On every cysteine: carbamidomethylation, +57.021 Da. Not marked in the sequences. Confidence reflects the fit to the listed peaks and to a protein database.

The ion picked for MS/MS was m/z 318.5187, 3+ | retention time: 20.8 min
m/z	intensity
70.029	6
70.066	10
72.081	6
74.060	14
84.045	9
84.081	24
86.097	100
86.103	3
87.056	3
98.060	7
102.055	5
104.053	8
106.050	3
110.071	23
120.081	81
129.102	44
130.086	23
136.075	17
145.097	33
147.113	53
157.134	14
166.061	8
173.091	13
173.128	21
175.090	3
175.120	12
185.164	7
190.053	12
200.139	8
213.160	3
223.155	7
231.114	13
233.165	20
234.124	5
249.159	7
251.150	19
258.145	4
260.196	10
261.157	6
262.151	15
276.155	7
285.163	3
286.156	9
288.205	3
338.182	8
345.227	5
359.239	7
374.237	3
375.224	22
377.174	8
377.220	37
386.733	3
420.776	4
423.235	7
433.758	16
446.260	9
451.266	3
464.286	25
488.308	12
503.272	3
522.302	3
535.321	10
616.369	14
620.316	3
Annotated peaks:
86.097	imm L/I
147.113	y1
129.102	y1-H2O
377.220	y6(2+)
84.081	imm K-NH3
130.086	y1-NH3
110.071	imm H
173.128	a2
433.758	y7(2+)
616.369	y5
74.060	y1(2+)
260.196	y2
84.045	imm E-H2O
338.182	b3
102.055	imm E
87.056	imm N
451.266	b4
374.237	y3
Top candidate: SLHLENIK
Probability: 0.99
Explained intensity: 46%
Backbone bonds with an ion: 7 of 7
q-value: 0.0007
From protein: Cytosolic purine 5'-nucleotidase (PSYICH_LOCUS2257, A0A9P0CLU3)
Protein's organism: Psylliodes chrysocephalus

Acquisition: Sample from Psylliodes chrysocephalus. The sample: material: whole body, adult females (pool of 4). The proteins were cleaved with trypsin. The peptide ions were fragmented by HCD; the mass spectrometer was Q Exactive.